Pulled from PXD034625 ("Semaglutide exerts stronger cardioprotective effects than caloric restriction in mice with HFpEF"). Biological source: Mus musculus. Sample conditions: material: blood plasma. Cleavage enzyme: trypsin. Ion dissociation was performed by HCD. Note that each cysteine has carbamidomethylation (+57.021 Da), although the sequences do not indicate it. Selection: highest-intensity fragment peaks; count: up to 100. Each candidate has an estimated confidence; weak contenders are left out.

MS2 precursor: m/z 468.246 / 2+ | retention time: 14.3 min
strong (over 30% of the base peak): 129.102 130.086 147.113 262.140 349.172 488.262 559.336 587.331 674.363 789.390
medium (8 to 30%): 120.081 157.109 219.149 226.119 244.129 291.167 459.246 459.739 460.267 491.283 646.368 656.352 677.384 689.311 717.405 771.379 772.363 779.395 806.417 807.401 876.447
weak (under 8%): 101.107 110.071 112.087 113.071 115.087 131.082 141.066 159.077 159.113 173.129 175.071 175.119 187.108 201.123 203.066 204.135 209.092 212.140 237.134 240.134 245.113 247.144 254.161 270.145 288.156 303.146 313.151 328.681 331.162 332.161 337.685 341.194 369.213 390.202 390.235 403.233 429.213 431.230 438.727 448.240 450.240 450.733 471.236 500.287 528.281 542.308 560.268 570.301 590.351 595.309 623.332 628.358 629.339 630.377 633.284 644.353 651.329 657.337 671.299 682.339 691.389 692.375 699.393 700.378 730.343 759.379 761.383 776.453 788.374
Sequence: RPSFVSDK
Confidence in the match: 90%
Modifications: none
Calculated mass: 934.4872 Da
Matched intensity: 74%
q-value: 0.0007
Observed mass: 934.477 Da
Peptide ends: one end was not made by the enzyme
Residues the ladder does not order: none
Assigned peaks: 147.113 y1; 262.140 y2; 349.172 y3; 448.240 y4; 595.309 y5; 682.339 y6; 779.395 y7; 390.202 y7 2+; 254.161 b2; 341.194 b3; 488.262 b4; 587.331 b5; 674.363 b6; 337.685 b6 2+; 789.390 b7; 129.102 y1-H2O; 130.086 y1-NH3; 244.129 y2-H2O; 245.113 y2-NH3; 331.162 y3-H2O; 761.383 y7-H2O; 237.134 b2-NH3; 471.236 b4-NH3; 570.301 b5-NH3; 656.352 b6-H2O; 657.337 b6-NH3; 328.681 b6-H2O 2+; 771.379 b7-H2O; 772.363 b7-NH3; 460.267 a4; 559.336 a5; 646.368 a6; 459.246 precursor-H2O 2+; 459.739 precursor-NH3 2+; 159.113 internal VS-CO; 175.071 internal SD-CO; 187.108 internal VS; 203.066 internal SD; 219.149 internal FV-CO; 247.144 internal FV; 332.161 internal PSF; 431.230 internal PSFV; 633.284 internal PSFVSD; 101.107 K immonium; 112.087 R-NH3 immonium; 120.081 F immonium